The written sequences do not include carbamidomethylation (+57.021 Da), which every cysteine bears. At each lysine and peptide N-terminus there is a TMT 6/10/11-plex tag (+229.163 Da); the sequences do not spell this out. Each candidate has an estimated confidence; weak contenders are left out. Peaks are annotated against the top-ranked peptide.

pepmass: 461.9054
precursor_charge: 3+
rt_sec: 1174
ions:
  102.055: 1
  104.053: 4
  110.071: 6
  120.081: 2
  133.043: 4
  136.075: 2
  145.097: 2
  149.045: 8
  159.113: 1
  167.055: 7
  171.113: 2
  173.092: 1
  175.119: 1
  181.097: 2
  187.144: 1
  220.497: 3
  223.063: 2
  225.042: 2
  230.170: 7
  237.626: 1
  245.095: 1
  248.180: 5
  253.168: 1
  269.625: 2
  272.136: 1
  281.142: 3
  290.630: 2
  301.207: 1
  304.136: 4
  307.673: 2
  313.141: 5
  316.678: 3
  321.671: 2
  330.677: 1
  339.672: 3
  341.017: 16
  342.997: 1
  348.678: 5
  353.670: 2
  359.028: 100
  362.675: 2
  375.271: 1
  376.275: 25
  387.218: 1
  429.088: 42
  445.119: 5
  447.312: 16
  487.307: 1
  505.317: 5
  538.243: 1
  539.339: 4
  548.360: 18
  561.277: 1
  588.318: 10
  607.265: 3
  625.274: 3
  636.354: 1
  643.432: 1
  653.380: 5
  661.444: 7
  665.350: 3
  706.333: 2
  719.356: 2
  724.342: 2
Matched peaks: [(376.275, "y1"), (505.317, "y2"), (665.350, "y3"), (588.318, "b4"), (719.356, "b5"), (487.307, "y2-H2O"), (102.055, "Imm-E"), (104.053, "Imm-M"), (133.043, "Imm-C(cam)"), (230.170, "whole tag")]
Rank 1: GVSDMCEK
ID confidence: 0.90
Close rivals: none
Molecular formula: C51[13C]8H100N12[15N]2O19S2
Precursor error: +0.3 ppm
Share of listed intensity explained: 16%
Bonds covered: 4 of 7
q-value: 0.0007
Precursor neutral mass: 1382.694 Da
Residues the ladder does not order: G1-D4

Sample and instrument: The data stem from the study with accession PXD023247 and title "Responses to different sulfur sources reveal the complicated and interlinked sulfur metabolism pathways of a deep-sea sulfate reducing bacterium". Source organism: Oceanidesulfovibrio marinus. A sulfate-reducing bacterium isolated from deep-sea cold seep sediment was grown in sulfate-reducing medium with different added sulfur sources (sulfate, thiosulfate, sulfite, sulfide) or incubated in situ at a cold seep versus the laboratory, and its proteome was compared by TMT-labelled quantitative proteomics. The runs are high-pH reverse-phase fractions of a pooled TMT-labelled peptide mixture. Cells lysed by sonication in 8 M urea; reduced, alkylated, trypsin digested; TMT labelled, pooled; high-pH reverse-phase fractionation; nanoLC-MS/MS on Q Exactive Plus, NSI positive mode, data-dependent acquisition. Recorded for this sample: run type: fraction series; strain: CS1; material: cells. Proteins were subjected to digestion with trypsin. Instrument and fragmentation method: Q Exactive Plus, HCD.